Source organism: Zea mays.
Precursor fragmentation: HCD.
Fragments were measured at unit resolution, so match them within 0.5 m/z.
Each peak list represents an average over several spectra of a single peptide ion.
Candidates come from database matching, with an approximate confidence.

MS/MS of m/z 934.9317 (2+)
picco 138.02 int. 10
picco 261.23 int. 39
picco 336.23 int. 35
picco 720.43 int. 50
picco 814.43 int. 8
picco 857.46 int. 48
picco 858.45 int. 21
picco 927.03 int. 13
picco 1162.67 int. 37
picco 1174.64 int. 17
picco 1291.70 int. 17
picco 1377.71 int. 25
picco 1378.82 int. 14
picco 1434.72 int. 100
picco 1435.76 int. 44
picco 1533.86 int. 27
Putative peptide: STFVGSGAYAAHWTGDNK (prob. 90%)
Modifications: none
Formula: C83H117N23O27
Calculated monoisotopic mass: 1867.8489 Da
Matched intensity: 87%
Peak identities:
* 1434.72 = y14
* 720.43 = y6
* 857.46 = y7
* 1435.76 = y14+i
* 261.23 = y2
* 1162.67 = y10
* 336.23 = b3
* 1533.86 = y15
* 1377.71 = y13
* 858.45 = y7+i
* 1378.82 = y13+i